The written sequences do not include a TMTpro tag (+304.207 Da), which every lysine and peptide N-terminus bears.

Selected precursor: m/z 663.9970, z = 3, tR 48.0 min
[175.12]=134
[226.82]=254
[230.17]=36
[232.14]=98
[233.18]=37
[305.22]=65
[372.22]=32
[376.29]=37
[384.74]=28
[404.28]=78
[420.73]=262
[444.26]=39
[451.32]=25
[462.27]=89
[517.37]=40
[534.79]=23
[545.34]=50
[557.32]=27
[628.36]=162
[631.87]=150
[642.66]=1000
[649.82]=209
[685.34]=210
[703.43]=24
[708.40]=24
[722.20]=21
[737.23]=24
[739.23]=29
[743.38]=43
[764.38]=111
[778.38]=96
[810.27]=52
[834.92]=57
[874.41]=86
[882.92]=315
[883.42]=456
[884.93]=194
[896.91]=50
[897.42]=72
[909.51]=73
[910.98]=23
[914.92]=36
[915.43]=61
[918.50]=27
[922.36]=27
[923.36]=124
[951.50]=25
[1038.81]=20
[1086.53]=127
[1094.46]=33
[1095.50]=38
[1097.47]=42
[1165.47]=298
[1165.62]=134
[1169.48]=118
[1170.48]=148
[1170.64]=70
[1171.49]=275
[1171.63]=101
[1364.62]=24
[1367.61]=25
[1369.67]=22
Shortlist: {"TRYDQQSDAWIM[Oxidation]R": "99%"}
PTMs: oxidation on M12 | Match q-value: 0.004 | Measured neutral mass: 1988.969 Da
Assigned peaks:
642.66 → precursor-CH4SO³⁺
420.73 → b4²⁺
685.34 → b9²⁺
649.82 → b8²⁺
628.36 → y5-CH4SO
175.12 → y1
1086.53 → y9-CH4SO
778.38 → b10²⁺
305.22 → intact tag
834.92 → b11²⁺
545.34 → b2-NH3
743.38 → y6-CH4SO
557.32 → y4-CH4SO
708.40 → b3-NH3
1364.62 → y11-CH4SO
1369.67 → b9

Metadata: Proteolytic enzyme: trypsin. The instrument was Orbitrap Fusion Lumos.